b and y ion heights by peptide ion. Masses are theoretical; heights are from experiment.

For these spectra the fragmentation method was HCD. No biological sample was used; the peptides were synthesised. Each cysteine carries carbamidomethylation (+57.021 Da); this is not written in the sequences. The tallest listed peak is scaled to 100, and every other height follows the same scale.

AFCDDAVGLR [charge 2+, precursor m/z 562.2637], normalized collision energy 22
175.119 6 y1+
219.113 38 b2+
288.203 2 y2+
345.224 29 y3+
379.143 20 b3+
444.293 11 y4+
453.211 100 y8++
494.170 4 b4+
515.330 9 y5+
526.745 28 y9++
609.197 3 b5+
630.357 11 y6+
680.234 4 b6+
745.384 33 y7+
779.303 6 b7+
905.415 67 y8+
949.408 2 b9+

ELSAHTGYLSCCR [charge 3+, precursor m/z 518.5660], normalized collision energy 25
175.119 2 y1+
243.134 3 b2+
248.094 3 y3++
291.610 18 y4++
335.150 7 y2+
348.152 9 y5++
495.180 29 y3+
577.247 7 y9++
582.212 100 y4+
612.766 2 y10++
656.282 41 y11++
695.296 18 y5+
712.824 5 y12++
858.360 2 y6+
859.394 6 b8+
915.381 3 y7+
972.479 1 b9+
1016.429 4 y8+

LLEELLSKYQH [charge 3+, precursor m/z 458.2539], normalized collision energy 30
156.077 93 y1+
227.175 43 b2+
284.135 11 y2+
331.666 6 y5++
356.218 4 b3+
388.208 9 y6++
444.751 29 y7++
447.199 30 y3+
485.261 18 b4+
509.272 28 y8++
573.793 85 y9++
575.294 24 y4+
598.345 4 b5+
630.335 59 y10++
662.326 100 y5+
775.410 61 y6+
888.494 33 y7+
1017.536 13 y8+

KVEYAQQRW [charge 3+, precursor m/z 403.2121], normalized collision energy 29
205.097 11 y1+
228.171 8 b2+
296.160 2 b5++
309.161 3 y4++
357.213 33 b3+
361.198 22 y2+
489.257 100 y3+
502.270 11 b8++
520.277 75 b4+
591.314 27 b5+
617.315 52 y4+
688.353 7 y5+
719.372 2 b6+

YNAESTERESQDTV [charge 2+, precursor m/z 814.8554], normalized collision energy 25
118.086 4 y1+
219.134 38 y2+
278.114 100 b2+
334.161 15 y3+
349.151 46 b3+
462.219 12 y4+
478.193 27 b4+
549.251 10 y5+
565.225 7 b5+
584.249 5 b10++
640.784 1 y11++
648.279 12 b11++
666.273 5 b6+
676.302 9 y12++
678.294 4 y6+
705.792 64 b12++
733.324 7 y13++
756.316 91 b13++
795.316 3 b7+
834.395 16 y7+
951.417 13 b8+
963.438 16 y8+
1064.485 22 y9+
1080.459 20 b9+
1151.517 63 y10+
1167.491 22 b10+
1280.560 30 y11+
1295.550 31 b11+
1351.597 44 y12+
1410.577 21 b12+
1465.640 3 y13+

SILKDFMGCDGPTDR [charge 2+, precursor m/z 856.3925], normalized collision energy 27
175.119 23 y1+
201.123 29 b2+
290.146 2 y2+
314.207 15 b3+
391.194 2 y3+
442.302 5 b4+
488.246 6 y4+
545.268 87 y5+
557.329 33 b5+
660.295 9 y6+
699.792 71 y12++
704.398 19 b6+
756.334 100 y13++
820.325 12 y7+
835.438 22 b7+
877.347 69 y8+
892.460 3 b8+
1008.387 42 y9+
1052.490 2 b9+
1155.456 49 y10+
1167.517 38 b10+
1270.483 87 y11+
1398.578 17 y12+
1511.662 7 y13+
1537.666 6 b14+

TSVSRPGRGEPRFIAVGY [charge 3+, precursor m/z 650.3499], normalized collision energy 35
182.081 99 y1+
189.087 37 b2+
239.103 100 y2+
288.155 2 b3+
338.171 7 y3+
375.187 2 b4+
409.208 2 y4+
421.236 24 b8++
449.746 5 b9++
514.268 91 b10++
531.289 13 b5+
628.341 7 b6+
632.844 16 y11++
640.845 6 b12++
661.354 2 y12++
669.361 1 y6+
685.363 2 b7+
709.881 32 y13++
714.379 2 b13++
770.921 6 b14++
806.439 13 b15++
825.462 8 y7+
831.447 5 y15++
841.464 2 b8+
855.974 6 b16++
880.981 4 y16++
884.484 5 b17++
922.515 41 y8+
1027.528 2 b10+
1108.579 8 y10+

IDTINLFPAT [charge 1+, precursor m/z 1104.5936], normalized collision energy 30
229.118 16 b2+
288.155 82 y3+
330.166 53 b3+
435.224 72 y4+
443.250 25 b4+
557.293 100 b5+
670.377 51 b6+
817.445 28 b7+

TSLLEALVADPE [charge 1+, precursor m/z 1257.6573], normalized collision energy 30
245.113 35 y2+
302.171 33 b3+
544.298 22 b5+
615.335 100 b6+
728.419 48 b7+
827.487 32 b8+